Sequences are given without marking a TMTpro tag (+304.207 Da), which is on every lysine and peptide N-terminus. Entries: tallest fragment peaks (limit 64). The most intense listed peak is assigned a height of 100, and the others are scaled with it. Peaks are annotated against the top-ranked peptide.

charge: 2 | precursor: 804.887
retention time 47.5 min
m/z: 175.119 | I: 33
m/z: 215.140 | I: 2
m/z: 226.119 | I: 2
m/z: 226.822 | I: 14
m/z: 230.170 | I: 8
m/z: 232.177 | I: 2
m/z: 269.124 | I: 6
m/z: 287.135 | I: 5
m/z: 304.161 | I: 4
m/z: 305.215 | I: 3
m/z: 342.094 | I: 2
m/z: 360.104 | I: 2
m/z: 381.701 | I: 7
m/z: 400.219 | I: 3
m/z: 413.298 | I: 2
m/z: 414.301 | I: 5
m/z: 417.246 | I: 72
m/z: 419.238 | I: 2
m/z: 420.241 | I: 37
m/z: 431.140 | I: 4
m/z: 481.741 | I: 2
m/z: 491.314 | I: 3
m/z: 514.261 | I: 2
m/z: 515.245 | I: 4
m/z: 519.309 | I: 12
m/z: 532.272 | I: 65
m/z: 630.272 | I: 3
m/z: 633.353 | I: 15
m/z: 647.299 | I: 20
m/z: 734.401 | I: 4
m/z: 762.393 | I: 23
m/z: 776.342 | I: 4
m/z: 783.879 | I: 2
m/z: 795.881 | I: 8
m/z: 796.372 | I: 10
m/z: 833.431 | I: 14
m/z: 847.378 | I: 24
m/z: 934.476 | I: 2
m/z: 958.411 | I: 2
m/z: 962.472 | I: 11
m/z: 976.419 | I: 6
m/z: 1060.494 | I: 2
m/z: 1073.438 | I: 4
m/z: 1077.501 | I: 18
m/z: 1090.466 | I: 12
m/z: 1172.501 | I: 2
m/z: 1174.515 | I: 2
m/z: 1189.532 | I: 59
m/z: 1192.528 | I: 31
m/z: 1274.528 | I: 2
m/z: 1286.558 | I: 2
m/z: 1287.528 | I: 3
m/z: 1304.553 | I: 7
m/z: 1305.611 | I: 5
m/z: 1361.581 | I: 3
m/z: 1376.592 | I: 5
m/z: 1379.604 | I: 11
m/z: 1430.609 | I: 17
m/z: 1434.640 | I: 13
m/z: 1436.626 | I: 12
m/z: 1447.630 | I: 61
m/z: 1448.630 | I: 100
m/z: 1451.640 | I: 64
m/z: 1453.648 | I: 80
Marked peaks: [(175.119, "y1"), (287.135, "y2-NH3"), (304.161, "y2"), (305.215, "tag ion"), (342.094, "internal-EDD-H2O"), (360.104, "internal-EDD"), (400.219, "y3-NH3"), (417.246, "y3"), (420.241, "b1"), (431.140, "internal-AEDD"), (491.314, "a2"), (514.261, "y4-H2O"), (515.245, "y4-NH3"), (519.309, "b2"), (532.272, "y4"), (630.272, "y5-NH3"), (633.353, "b3"), (647.299, "y5"), (734.401, "a4"), (762.393, "b4"), (776.342, "y6"), (795.881, "precursor-H2O++"), (796.372, "precursor-NH3++"), (833.431, "b5"), (847.378, "y7"), (934.476, "a6"), (958.411, "y8-H2O"), (962.472, "b6"), (976.419, "y8"), (1073.438, "y9-NH3"), (1077.501, "b7"), (1090.466, "y9"), (1172.501, "y10-NH3"), (1174.515, "b8-H2O"), (1189.532, "y10"), (1192.528, "b8"), (1305.611, "b9")]
Peptide: DVNEAEDDLER
Estimated confidence: firm
Next best: -
PTMs: only the fixed ones; Calculated mass: 1607.7599 Da; Share of listed intensity explained: 55%; Bond coverage: 10 of 10; Source protein: Uncharacterized protein (Bd2726, Q6MJP4); Residues: 516-526; Species: Bdellovibrio bacteriovorus; Neutral mass: 1607.759 Da

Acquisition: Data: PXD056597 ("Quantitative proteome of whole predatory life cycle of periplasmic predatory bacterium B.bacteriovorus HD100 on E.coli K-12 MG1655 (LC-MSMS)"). Sampled organism(s): Bdellovibrio bacteriovorus HD100. Recorded for this sample: strain: HD100 and K-12 MG1655; material: cell pellet; genotype: wild type; medium: Ca/HEPES buffer. The protease used was trypsin. The peptides were measured on Orbitrap Fusion Lumos.